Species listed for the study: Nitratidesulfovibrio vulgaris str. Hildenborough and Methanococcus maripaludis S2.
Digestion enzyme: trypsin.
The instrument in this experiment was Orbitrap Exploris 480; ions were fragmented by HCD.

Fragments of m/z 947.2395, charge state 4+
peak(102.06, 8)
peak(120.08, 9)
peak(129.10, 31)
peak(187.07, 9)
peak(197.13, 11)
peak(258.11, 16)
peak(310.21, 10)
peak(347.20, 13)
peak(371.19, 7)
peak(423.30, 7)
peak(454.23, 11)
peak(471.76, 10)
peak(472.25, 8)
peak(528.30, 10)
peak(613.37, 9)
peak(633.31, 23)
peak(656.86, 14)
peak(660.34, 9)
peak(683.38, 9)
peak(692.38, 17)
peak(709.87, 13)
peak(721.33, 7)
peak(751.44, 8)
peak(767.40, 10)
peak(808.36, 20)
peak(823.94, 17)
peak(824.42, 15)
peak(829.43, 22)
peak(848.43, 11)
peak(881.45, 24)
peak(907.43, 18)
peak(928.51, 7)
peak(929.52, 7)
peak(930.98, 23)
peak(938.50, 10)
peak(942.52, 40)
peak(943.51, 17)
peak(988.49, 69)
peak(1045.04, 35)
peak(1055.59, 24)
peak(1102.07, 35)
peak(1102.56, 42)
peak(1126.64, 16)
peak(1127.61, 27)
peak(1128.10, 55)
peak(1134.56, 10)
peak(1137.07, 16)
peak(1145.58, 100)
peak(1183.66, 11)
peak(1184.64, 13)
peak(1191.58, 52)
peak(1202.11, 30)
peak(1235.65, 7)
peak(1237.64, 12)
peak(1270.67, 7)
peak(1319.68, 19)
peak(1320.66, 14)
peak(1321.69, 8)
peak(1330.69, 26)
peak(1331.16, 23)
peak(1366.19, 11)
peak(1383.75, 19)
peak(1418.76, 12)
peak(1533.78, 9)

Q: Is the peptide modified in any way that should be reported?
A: Nope.

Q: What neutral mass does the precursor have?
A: M = (m/z − 1.00728) × 4 = 3784.929 Da.

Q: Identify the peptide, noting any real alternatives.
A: MKLMEPVILAGEALSNIDVDIDVKGGGIVSQMDATR (high)

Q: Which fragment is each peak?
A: imm(E) 102.06 | int(GE) 187.07 | int(PV) 197.13 | int(AGE) 258.11 | int(PVI) 310.21 | y3 347.20 | int(LAGE) 371.19 | int(PVIL) 423.30 | b8^2 471.76 | b9^2 528.30 | b5 633.31 | b12^2 656.86 | y13^2 660.34 | b13^2 692.38 | y14^2 709.87 | y6 721.33 | y15^2 767.40 | y7 808.36 | y16^2 823.94 | b7 829.43 | y17^2 881.45 | y8 907.43 | y18^2 930.98 | b8 942.52 | y19^2 988.49 | y20^2 1045.04 | b9 1055.59 | y21^2 1102.07 | b10 1126.64 | y11 1134.56 | y22-NH3^2 1137.07 | y22^2 1145.58 | b11 1183.66 | y12 1191.58 | y23^2 1202.11 | y24^2 1237.64 | y13 1319.68 | y27^2 1366.19 | b13 1383.75 | y14 1418.76 | y15 1533.78

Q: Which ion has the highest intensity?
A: At m/z 1145.58 the ion is y22^2, which denotes the last 22 residues (SNIDVDIDVKGGGIVSQMDATR), charge 2+.

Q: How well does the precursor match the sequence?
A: Referenced to the computed m/z of 947.2426, the error is -3.3 ppm.